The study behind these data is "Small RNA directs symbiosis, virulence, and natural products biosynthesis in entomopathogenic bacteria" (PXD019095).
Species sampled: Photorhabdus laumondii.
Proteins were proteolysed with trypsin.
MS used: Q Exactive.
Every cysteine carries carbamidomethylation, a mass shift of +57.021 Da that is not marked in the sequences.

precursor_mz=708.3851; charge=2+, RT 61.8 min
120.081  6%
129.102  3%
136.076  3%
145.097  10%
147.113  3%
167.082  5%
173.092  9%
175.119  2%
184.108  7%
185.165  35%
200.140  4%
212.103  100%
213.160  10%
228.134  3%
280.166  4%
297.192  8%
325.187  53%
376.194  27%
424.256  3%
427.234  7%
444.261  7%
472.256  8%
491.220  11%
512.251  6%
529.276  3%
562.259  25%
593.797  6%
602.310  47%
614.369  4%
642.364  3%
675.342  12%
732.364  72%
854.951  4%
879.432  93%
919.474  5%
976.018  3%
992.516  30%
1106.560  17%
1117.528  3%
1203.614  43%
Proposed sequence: VIPNIFGLADGGSR (confidence 0.99)
Theoretical neutral mass: 1414.7569 Da | Backbone bonds with an ion: 10 of 13 | Protein: Insecticidal toxin complex protein TccB (GPY51_13265, A0A6L9JTC1) | Position in protein: 1175-1188 | Measured neutral mass: 1414.756 Da
Peak identities: 175.119 y1, 376.194 y4, 491.220 y5, 562.259 y6, 675.342 y7, 732.364 y8, 879.432 y9, 992.516 y10, 1106.560 y11, 1203.614 y12, 602.310 y12(2+), 213.160 b2, 424.256 b4, 593.797 y12-NH3(2+), 185.165 a2, 184.108 int PN-CO, 200.140 int NI-CO, 212.103 int PN, 228.134 int NI, 325.187 int IPN, 472.256 int PNIF, 529.276 int PNIFG, 642.364 int PNIFGL, 120.081 immonium F